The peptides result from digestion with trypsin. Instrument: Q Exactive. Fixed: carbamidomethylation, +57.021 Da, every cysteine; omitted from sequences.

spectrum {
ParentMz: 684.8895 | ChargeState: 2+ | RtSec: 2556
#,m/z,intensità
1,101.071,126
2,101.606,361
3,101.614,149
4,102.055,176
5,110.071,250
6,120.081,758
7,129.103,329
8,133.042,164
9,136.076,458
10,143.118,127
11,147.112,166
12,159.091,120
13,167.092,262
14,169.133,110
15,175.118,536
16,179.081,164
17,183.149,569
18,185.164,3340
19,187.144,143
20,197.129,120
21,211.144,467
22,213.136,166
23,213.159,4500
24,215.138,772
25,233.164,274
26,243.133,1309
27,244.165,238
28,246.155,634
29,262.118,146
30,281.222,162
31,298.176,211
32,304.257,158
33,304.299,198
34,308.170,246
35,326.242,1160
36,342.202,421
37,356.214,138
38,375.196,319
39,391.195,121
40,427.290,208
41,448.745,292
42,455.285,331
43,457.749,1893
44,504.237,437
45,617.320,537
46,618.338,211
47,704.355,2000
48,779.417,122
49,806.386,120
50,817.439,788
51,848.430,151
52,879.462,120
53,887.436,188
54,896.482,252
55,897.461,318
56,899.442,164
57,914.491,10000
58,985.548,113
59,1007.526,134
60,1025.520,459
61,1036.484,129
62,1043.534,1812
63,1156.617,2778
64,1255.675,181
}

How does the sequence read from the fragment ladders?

With a charge of 2+, the precursor at m/z 684.8895 amounts to 1367.764 Da as a neutral molecule.

Start at 19.018 (water plus a proton) and follow the y series from the C-terminus:
y1 175.118: +156.100 = R
y2 246.155: +71.037 = A
y3 375.196: +129.041 = E
y4 504.237: +129.041 = E
y5 617.320: +113.083 = L/I
y6 704.355: +87.035 = S
y7 817.439: +113.084 = L/I
y8 914.491: +97.052 = P
y9 1043.534: +129.043 = E
y10 1156.617: +113.083 = L/I
y11 1255.675: +99.058 = V
Step from the last y ion to MH+: 113.10 = L/I

For the b series, read from the N-terminus and start from a proton (1.007):
b2 213.159: +212.152 = possibly L/I + V (order not shown)
b3 326.242: +113.083 = L/I
b4 455.285: +129.043 = E

Matched to LVLEPLSLEEAR, 1367.766 Da calc. Caveat: nothing in these steps tells L from I.

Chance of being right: 0.99
Ions assigned: 102.055 imm(E); 175.118 y1; 183.149 internal-PL-28; 185.164 a2; 211.144 internal-PL; 213.159 b2; 215.138 internal-LE-28; 243.133 internal-LE; 246.155 y2; 298.176 internal-PLS; 326.242 b3; 342.202 internal-VLE; 375.196 y3; 427.290 a4; 448.745 y8-18^2; 455.285 b4; 457.749 y8^2; 504.237 y4; 617.320 y5; 704.355 y6; 817.439 y7; 896.482 y8-18; 897.461 y8-17; 914.491 y8; 1025.520 y9-18; 1043.534 y9; 1156.617 y10; 1255.675 y11